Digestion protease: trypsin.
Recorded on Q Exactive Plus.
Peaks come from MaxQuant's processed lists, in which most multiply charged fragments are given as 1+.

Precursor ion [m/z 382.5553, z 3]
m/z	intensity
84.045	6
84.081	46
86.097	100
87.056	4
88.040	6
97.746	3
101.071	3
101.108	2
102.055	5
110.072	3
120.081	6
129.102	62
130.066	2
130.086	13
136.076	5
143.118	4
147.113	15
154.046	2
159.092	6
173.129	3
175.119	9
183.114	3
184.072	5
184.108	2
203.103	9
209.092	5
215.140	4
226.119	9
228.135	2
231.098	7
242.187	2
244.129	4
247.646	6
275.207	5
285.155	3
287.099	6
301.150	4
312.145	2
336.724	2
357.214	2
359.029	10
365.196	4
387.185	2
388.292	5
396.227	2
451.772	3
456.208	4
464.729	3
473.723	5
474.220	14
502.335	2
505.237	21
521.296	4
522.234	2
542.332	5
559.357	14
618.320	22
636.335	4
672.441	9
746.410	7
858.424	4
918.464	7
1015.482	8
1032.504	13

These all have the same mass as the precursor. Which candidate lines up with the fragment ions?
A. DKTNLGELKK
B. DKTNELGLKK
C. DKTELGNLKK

C

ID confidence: very high
Ion assignments:
Imm-E-H2O: 84.045
Imm-K-NH3: 84.081
Imm-L/I: 86.097
Imm-N: 87.056
a1: 88.040
Imm-K: 101.108
Imm-E: 102.055
y1-H2O: 129.102
y1-NH3: 130.086
y1: 147.113
b2-H2O: 226.119
b2: 244.129
y2: 275.207
LGN internal: 285.155
y6++: 336.724
y3: 388.292
y8++: 451.772
b4-H2O: 456.208
b4: 474.220
y4: 502.335
y5-NH3: 542.332
y5: 559.357
y6: 672.441